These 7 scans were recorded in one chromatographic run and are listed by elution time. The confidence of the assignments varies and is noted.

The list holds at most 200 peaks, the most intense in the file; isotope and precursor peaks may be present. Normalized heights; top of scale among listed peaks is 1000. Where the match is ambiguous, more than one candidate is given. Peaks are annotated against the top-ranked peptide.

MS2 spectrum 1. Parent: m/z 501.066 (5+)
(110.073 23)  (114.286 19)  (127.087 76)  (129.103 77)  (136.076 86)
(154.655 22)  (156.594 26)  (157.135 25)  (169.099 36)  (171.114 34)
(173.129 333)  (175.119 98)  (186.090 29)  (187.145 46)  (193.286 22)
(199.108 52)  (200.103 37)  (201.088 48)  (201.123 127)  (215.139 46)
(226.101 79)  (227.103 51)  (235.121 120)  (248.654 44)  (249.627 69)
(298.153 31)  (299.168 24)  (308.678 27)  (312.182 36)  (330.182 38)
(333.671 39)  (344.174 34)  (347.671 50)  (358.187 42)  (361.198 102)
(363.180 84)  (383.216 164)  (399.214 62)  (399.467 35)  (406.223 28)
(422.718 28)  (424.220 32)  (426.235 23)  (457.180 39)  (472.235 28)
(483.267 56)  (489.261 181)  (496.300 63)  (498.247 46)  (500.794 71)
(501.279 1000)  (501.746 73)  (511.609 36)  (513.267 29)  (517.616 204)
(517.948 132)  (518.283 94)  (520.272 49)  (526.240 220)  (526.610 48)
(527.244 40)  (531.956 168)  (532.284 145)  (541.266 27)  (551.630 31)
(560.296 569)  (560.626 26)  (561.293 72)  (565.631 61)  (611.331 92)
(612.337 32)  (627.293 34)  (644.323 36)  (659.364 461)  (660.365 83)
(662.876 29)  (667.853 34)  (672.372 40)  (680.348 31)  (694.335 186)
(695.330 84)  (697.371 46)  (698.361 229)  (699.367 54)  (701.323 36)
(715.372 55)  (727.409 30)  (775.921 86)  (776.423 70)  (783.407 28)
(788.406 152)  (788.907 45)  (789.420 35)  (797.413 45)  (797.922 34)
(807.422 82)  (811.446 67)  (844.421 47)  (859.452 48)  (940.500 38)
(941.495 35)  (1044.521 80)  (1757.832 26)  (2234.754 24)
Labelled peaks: -
Interpretation: no reliable match

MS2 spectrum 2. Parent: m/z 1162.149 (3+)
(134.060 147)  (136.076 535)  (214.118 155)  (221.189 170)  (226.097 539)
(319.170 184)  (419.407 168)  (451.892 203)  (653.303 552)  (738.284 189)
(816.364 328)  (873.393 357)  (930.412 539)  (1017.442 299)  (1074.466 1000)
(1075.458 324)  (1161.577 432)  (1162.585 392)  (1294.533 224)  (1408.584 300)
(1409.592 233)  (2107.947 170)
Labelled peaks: 319.170 y3 +GSR; 653.303 y7; 816.364 y8 +Y; 873.393 y9 +G; 930.412 y10 +G; 1017.442 y11 +S; 1074.466 y12 +G; 1294.533 y14 +GY; 1408.584 y16 +GG; 136.076 Y immonium; 1409.592 y16 M+1
Interpretation: LSGGGYGGGYSSGGYGGGYGSGGYGGGYGSGGYGGGYGSR via the M+1 peak
Confidence: possible, 60%
Runners-up: nothing close

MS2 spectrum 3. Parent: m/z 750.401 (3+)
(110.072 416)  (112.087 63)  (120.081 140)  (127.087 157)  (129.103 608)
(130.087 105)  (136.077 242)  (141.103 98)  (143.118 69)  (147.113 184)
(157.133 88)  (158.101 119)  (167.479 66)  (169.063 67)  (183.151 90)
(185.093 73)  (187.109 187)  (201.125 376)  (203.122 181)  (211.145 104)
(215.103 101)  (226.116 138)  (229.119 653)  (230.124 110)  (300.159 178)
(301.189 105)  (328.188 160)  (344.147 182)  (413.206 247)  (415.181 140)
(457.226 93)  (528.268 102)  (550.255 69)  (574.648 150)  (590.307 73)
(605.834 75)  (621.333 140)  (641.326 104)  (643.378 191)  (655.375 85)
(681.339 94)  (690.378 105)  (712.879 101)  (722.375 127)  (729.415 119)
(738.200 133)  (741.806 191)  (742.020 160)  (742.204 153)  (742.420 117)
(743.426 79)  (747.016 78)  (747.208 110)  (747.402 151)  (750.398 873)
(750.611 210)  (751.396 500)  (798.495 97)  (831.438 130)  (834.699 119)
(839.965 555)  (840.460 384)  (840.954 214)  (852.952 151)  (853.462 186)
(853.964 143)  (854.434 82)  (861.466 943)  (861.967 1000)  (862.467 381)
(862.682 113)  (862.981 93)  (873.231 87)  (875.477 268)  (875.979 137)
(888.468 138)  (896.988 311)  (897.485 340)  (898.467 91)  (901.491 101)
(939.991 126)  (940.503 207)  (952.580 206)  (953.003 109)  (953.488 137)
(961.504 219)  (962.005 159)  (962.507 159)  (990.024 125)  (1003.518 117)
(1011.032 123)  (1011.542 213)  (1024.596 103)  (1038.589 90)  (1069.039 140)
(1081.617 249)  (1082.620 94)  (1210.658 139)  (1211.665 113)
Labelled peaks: 147.113 y1 +K; 301.189 y3 +GP; 798.495 y7; 1024.596 y9 +PE; 1081.617 y10 +G; 1210.658 y11 +E; 605.834 y11(2+); 215.103 b2 +VD; 1003.518 b19(2+); 129.103 y1-H2O; 130.087 y1-NH3; 187.109 a2; 750.398 p(3+); 112.087 R-NH3 immonium; 1082.620 y10 M+1; 1211.665 y11 M+1
Interpretation: VDVEAPSLDIEGPEGK(carb)LRGPK
Confidence: unlikely, 35%
Runners-up: nothing close

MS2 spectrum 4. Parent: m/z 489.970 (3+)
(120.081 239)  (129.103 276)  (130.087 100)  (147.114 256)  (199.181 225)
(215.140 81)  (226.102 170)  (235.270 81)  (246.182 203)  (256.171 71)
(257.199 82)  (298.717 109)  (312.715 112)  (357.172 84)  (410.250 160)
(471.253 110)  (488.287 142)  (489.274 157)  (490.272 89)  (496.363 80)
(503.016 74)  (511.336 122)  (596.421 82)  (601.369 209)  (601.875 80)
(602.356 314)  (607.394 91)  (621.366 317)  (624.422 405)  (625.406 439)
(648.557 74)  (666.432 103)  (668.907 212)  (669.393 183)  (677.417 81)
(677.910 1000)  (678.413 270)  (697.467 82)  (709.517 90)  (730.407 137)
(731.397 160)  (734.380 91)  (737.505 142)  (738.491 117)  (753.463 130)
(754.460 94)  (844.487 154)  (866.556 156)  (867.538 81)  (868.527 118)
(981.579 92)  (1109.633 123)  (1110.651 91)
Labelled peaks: 147.114 y1 +K; 246.182 y2 +V; 602.356 y5 +LN(deam)Q; 731.397 y6 +E; 844.487 y7 +L; 621.366 y10(2+) +RIQ; 677.910 y11(2+) +L; 496.363 b4; 624.422 b5 +Q; 312.715 b5(2+); 737.505 b6 +L; 866.556 b7 +E; 129.103 y1-H2O; 130.087 y1-NH3; 668.907 y11-H2O(2+); 669.393 y11-NH3(2+); 607.394 b5-NH3; 199.181 a2; 511.336 internal-LRIQ; 678.413 y11(2+) M+1
Interpretation: ILRIQLELN(deam)QVK
Confidence: unlikely, 15%
Runners-up: ILRIQLELNQ(deam)VK, unlikely, 10%
The site of the modification is ambiguous.

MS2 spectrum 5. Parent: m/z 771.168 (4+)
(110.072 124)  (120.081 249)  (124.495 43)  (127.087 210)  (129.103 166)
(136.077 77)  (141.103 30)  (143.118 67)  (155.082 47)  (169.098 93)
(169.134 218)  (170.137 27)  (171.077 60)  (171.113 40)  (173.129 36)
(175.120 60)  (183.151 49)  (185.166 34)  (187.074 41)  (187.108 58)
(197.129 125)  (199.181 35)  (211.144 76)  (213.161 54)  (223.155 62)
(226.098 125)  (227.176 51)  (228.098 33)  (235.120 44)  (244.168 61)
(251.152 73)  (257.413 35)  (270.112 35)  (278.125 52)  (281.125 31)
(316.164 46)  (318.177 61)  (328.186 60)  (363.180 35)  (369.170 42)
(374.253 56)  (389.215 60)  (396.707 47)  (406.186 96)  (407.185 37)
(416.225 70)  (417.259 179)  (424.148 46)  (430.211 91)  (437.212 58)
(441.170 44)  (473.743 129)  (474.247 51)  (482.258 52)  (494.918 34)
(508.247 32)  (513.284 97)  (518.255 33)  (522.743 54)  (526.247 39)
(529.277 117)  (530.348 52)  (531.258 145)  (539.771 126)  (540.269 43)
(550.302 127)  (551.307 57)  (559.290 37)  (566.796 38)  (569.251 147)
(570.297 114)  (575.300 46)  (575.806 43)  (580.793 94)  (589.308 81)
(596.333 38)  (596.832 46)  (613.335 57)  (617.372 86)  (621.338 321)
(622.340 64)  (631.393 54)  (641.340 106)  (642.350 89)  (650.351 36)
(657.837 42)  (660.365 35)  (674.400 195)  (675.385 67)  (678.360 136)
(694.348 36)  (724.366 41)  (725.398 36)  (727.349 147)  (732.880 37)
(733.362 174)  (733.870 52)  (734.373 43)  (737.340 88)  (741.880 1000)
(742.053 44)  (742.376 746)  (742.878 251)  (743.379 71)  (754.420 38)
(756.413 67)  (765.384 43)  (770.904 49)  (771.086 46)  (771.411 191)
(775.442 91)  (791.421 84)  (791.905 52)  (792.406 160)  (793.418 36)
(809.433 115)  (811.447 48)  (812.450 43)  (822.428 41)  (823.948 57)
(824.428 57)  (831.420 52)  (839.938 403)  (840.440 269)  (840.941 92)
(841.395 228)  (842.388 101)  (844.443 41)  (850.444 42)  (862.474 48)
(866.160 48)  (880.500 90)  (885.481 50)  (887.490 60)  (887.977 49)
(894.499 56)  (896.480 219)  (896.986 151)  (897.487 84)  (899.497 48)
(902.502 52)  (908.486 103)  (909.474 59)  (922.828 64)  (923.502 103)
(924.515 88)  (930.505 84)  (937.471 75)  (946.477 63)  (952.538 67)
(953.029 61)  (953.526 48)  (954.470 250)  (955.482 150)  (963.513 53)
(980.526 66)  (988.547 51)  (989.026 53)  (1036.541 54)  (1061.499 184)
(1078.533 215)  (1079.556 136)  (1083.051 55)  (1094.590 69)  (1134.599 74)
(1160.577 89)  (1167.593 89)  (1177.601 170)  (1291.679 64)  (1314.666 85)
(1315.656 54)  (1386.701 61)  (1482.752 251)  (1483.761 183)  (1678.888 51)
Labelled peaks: 318.177 y3 +GNK; 389.215 y4 +A; 727.349 y8; 841.395 y9 +N; 954.470 y10 +I; 1167.593 y12 +NV; 1314.666 y13 +F; 657.837 y13(2+); 1482.752 y15 +PA; 741.880 y15(2+); 494.918 y15(3+); 791.421 y16(2+) +V; 1678.888 y17 +P; 839.938 y17(2+); 896.480 y18(2+) +L; 251.152 b2 +HI; 437.212 b4 +AD; 550.302 b5 +L; 621.338 b6 +A; 678.360 b7 +G; 792.406 b8 +N; 396.707 b8(2+); 963.513 b9 +K(carb); 482.258 b9(2+); 1078.533 b10 +D; 539.771 b10(2+); 1177.601 b11 +V; 589.308 b11(2+); 129.103 y1-H2O; 937.471 y10-NH3; 1036.541 y11-NH3; 575.300 y12-H2O(2+); 732.880 y15-H2O(2+); 733.362 y15-NH3(2+); 831.420 y17-NH3(2+); 887.490 y18-H2O(2+); 887.977 y18-NH3(2+); 946.477 b9-NH3; 473.743 b9-NH3(2+); 1061.499 b10-NH3; 531.258 b10-NH3(2+); 1160.577 b11-NH3; 580.793 b11-NH3(2+); 223.155 a2; 141.103 internal-PA-CO; 169.098 internal-PA; 169.134 internal-PV-CO; 183.151 internal-LP-CO; 185.166 internal-VI-CO; 187.074 internal-AD; 197.129 internal-PV; 199.181 internal-IL-CO; 211.144 internal-LP; 213.161 internal-VI; 227.176 internal-IL; 328.186 internal-DVI; 430.211 internal-PAFN; 529.277 internal-PAFNV; 110.072 H immonium; 120.081 F immonium; 170.137 internal-PV-CO M+1; 474.247 b9-NH3(2+) M+1; 540.269 b10(2+) M+1; 551.307 b5 M+1; 575.806 y12-H2O(2+) M+1; 622.340 b6 M+1; 733.870 y15-NH3(2+) M+1; 734.373 y15-NH3(2+) M+2; 742.376 y15(2+) M+1; 742.878 y15(2+) M+2; 743.379 y15(2+) M+3; 840.440 y17(2+) M+1; 840.941 y17(2+) M+2; 896.986 y18(2+) M+1; 897.487 y18(2+) M+2; 955.482 y10 M+1; 1483.761 y15 M+1
Interpretation: HIADLAGNK(carb)DVILPVPAFNVINGGSHAGNK
Confidence: probable, 90%
Runners-up: nothing close

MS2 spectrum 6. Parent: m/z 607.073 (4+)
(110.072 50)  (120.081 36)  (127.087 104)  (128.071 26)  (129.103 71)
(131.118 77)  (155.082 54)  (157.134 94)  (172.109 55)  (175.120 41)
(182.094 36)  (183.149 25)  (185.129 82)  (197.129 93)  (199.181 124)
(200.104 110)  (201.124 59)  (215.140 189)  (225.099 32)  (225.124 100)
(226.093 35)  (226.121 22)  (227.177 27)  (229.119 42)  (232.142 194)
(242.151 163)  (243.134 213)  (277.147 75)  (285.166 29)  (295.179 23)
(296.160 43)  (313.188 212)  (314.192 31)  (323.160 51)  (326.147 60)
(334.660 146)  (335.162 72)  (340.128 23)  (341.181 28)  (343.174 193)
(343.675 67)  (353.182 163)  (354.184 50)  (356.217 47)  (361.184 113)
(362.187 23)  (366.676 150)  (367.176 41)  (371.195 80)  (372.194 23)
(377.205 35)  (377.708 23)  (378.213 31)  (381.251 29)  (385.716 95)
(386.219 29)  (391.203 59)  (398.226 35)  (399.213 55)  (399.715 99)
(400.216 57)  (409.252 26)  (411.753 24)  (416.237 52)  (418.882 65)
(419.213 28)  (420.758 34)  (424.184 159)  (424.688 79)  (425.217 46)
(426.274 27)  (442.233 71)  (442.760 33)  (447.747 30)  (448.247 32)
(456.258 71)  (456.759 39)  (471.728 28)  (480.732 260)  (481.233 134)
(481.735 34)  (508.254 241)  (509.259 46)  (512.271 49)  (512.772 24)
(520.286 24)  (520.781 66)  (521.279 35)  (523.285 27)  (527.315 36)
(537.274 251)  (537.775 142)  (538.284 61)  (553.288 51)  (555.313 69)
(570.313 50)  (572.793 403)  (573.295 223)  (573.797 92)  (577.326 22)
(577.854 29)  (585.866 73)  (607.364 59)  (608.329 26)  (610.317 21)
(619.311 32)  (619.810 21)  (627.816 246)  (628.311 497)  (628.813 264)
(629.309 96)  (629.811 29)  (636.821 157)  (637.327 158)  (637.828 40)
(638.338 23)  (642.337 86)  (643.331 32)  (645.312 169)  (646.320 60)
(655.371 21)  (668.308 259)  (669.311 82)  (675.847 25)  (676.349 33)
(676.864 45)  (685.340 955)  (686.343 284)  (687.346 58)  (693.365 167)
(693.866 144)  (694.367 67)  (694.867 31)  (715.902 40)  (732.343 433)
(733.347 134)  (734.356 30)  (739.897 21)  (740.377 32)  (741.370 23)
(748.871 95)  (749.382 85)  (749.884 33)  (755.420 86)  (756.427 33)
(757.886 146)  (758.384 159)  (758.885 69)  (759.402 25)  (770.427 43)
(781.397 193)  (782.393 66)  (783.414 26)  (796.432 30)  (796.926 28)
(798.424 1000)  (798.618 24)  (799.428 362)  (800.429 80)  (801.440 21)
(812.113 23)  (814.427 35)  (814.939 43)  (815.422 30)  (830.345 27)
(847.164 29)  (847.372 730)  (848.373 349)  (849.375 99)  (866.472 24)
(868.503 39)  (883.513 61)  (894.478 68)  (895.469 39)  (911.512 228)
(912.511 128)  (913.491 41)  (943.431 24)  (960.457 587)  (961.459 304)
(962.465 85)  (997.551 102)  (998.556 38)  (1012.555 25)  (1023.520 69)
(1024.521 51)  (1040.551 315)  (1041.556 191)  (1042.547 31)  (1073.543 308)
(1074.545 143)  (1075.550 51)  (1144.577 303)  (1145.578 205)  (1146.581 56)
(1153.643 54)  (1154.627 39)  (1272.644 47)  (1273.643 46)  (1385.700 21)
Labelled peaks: 175.120 y1 +R; 232.142 y2 +G; 361.184 y3 +E; 508.254 y4 +F; 645.312 y5 +H; 323.160 y5(2+); 732.343 y6 +S; 366.676 y6(2+); 847.372 y7 +D; 960.457 y8 +I; 480.732 y8(2+); 1073.543 y9 +L; 537.274 y9(2+); 1144.577 y10 +A; 572.793 y10(2+); 1272.644 y11 +Q; 636.821 y11(2+); 693.365 y12(2+) +L; 757.886 y13(2+) +E; 814.427 y14(2+) +I; 285.166 b2 +RQ; 399.213 b3 +N; 570.313 b4 +K(carb); 685.340 b5 +D; 343.174 b5(2+); 229.119 b5(3+); 798.424 b6 +L; 399.715 b6(2+); 911.512 b7 +I; 456.258 b7(2+); 1040.551 b8 +E; 520.781 b8(2+); 1153.643 b9 +L; 577.326 b9(2+); 676.864 b11(2+) +QA; 830.345 y7-NH3; 943.431 y8-NH3; 471.728 y8-H2O(2+); 627.816 y11-H2O(2+); 628.311 y11-NH3(2+); 553.288 b4-NH3; 277.147 b4-NH3(2+); 668.308 b5-NH3; 334.660 b5-NH3(2+); 781.397 b6-NH3; 391.203 b6-NH3(2+); 894.478 b7-NH3; 447.747 b7-NH3(2+); 1023.520 b8-NH3; 512.271 b8-NH3(2+); 770.427 a6; 883.513 a7; 1012.555 a8; 157.134 internal-AL-CO; 172.109 internal-QA-CO; 185.129 internal-AL; 199.181 internal-LI-CO; 200.104 internal-QA; 215.140 internal-IE-CO; 225.099 internal-SH; 225.124 internal-IE-H2O; 227.177 internal-LI; 242.151 internal-LQ; 243.134 internal-IE; 313.188 internal-LQA; 340.128 internal-DSH; 353.182 internal-ELQ-H2O; 356.217 internal-LIE; 371.195 internal-ELQ; 426.274 internal-LQAL; 442.233 internal-ELQA; 110.072 H immonium; 120.081 F immonium; 314.192 internal-LQA M+1; 335.162 b5-NH3(2+) M+1; 343.675 b5(2+) M+1; 354.184 internal-ELQ-H2O M+1; 362.187 y3 M+1; 367.176 y6(2+) M+1; 372.194 internal-ELQ M+1; 400.216 b6(2+) M+1; 448.247 b7-NH3(2+) M+1; 456.759 b7(2+) M+1; 481.233 y8(2+) M+1; 481.735 y8(2+) M+2; 509.259 y4 M+1; 512.772 b8-NH3(2+) M+1; 521.279 b8(2+) M+1; 537.775 y9(2+) M+1; 573.295 y10(2+) M+1; 573.797 y10(2+) M+2; 628.813 y11-NH3(2+) M+1; 629.309 y11-NH3(2+) M+2; 629.811 y11-NH3(2+) M+3; 637.327 y11(2+) M+1; 637.828 y11(2+) M+2; 646.320 y5 M+1; 669.311 b5-NH3 M+1; 686.343 b5 M+1; 687.346 b5 M+2; 693.866 y12(2+) M+1; 694.367 y12(2+) M+2; 694.867 y12(2+) M+3; 733.347 y6 M+1; 734.356 y6 M+2; 758.384 y13(2+) M+1; 758.885 y13(2+) M+2; 782.393 b6-NH3 M+1; 799.428 b6 M+1; 800.429 b6 M+2; 848.373 y7 M+1; 849.375 y7 M+2; 912.511 b7 M+1; 961.459 y8 M+1; 962.465 y8 M+2; 1024.521 b8-NH3 M+1; 1041.556 b8 M+1; 1074.545 y9 M+1; 1075.550 y9 M+2; 1145.578 y10 M+1; 1146.581 y10 M+2; 1273.643 y11 M+1
Interpretation: RQNK(carb)DLIELQALIDSHFEGR
Confidence: probable, 90%
Runners-up: nothing close

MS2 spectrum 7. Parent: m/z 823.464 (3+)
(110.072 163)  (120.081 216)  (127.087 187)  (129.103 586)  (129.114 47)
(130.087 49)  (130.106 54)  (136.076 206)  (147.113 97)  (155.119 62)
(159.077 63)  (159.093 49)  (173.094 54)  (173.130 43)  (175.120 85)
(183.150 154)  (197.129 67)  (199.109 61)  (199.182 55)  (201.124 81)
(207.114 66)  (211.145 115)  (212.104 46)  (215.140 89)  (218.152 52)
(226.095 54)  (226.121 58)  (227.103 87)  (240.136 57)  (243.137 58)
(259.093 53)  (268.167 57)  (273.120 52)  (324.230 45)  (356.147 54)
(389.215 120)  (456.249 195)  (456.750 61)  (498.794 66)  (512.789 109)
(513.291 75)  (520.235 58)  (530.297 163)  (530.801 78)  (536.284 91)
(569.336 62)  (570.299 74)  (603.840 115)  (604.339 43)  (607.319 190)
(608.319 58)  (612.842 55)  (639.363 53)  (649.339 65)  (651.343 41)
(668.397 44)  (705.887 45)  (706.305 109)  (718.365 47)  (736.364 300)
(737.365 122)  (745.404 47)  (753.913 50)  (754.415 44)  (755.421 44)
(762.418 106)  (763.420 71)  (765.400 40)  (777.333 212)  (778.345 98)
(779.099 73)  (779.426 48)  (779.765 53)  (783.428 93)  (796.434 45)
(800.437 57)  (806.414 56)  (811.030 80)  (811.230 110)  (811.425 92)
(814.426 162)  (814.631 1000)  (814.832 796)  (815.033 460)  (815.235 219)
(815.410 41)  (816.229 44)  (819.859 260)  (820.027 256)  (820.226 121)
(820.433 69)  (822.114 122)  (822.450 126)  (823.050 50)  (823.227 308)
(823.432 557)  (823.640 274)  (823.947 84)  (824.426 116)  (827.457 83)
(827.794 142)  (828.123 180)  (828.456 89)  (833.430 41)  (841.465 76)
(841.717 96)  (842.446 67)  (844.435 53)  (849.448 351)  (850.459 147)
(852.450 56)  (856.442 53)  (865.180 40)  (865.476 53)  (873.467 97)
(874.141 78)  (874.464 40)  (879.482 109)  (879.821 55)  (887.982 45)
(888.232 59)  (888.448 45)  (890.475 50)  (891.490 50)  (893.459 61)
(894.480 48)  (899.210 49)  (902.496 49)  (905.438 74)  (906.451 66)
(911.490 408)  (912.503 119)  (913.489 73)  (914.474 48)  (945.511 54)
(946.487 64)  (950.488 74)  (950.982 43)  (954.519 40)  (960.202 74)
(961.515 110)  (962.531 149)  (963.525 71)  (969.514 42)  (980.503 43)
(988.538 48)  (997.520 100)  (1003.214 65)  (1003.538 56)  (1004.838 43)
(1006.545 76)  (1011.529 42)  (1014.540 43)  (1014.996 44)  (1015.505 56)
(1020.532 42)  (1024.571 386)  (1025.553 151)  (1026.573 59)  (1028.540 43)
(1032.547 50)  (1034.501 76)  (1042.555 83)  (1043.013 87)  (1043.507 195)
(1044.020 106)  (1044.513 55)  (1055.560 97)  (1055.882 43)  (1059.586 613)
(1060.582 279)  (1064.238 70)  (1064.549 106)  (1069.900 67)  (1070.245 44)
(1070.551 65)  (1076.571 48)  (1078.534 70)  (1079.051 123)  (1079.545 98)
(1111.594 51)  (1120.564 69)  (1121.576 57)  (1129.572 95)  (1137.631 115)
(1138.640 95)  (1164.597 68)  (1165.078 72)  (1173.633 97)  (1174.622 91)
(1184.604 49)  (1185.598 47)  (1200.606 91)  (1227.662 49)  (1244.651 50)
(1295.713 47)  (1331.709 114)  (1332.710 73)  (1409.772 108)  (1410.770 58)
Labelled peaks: 147.113 y1 +K; 218.152 y2 +A; 389.215 y4 +GN; 536.284 y5 +F; 607.319 y6 +A; 736.364 y7 +E; 849.448 y8 +L; 962.531 y9 +L; 1059.586 y10 +P; 530.297 y10(2+); 1173.633 y11 +N; 1244.651 y12 +A; 1331.709 y13 +S; 668.397 b6; 783.428 b7 +D; 911.490 b8 +Q; 456.249 b8(2+); 1024.571 b9 +I; 512.789 b9(2+); 569.336 b10(2+) +I; 612.842 b11(2+) +S; 1295.713 b12 +A; 1409.772 b13 +N; 753.913 b14(2+) +P; 129.103 y1-H2O; 130.087 y1-NH3; 201.124 y2-NH3; 718.365 y7-H2O; 945.511 y9-NH3; 1042.555 y10-NH3; 1006.545 b9-H2O; 603.840 b11-H2O(2+); 639.363 b12-H2O(2+); 745.404 b14-NH3(2+); 273.120 internal-SAN; 324.230 internal-PLL; 120.081 F immonium; 130.106 y1-H2O M+1; 456.750 b8(2+) M+1; 513.291 b9(2+) M+1; 530.801 y10(2+) M+1; 604.339 b11-H2O(2+) M+1; 608.319 y6 M+1; 737.365 y7 M+1; 754.415 b14(2+) M+1; 850.459 y8 M+1; 1060.582 y10 M+1; 1332.710 y13 M+1; 1410.770 b13 M+1
Interpretation: (+26)-LKGTLEDQIISANPLLEAFGNAK
Confidence: possible, 40%
Runners-up: (+26)-IKGTLEDQIISANPLLEAFGNAK, possible, 40%
Mass alone cannot separate the I and L versions.

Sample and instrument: Species in the dataset: Anolis carolinensis and Pogona vitticeps. The sample: material: back skin. The peptides result from digestion with trypsin. Fragmentation by HCD; spectra measured on Orbitrap Exploris 480.